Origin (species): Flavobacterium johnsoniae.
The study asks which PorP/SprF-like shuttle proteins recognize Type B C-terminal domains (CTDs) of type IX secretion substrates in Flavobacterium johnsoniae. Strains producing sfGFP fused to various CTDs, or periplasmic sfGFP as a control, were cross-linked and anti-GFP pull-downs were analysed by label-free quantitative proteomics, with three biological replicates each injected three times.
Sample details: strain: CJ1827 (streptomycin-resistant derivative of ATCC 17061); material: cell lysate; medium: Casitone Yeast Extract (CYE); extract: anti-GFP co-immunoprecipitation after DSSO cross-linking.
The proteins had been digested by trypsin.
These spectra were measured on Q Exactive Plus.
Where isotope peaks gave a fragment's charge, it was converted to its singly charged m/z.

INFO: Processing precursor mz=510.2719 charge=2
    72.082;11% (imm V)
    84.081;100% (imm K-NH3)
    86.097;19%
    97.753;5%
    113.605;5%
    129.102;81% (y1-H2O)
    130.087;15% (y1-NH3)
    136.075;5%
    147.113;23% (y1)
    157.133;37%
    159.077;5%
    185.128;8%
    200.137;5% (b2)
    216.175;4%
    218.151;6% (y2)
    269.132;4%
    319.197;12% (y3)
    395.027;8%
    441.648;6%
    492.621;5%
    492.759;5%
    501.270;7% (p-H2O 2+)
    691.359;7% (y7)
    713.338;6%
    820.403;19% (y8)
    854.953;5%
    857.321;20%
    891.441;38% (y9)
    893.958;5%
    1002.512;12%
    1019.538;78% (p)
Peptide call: KAEDASVTAK (confident, 99%)
PTMs: none | Theoretical neutral mass: 1018.5295 Da | Precursor mass error: -0.2 ppm | Explained intensity: 71% | From protein: Lipolytic enzyme, G-D-S-L family (Fjoh_3879, A5FD35) | Position in protein: 301-310 | Observed mass: 1018.529 Da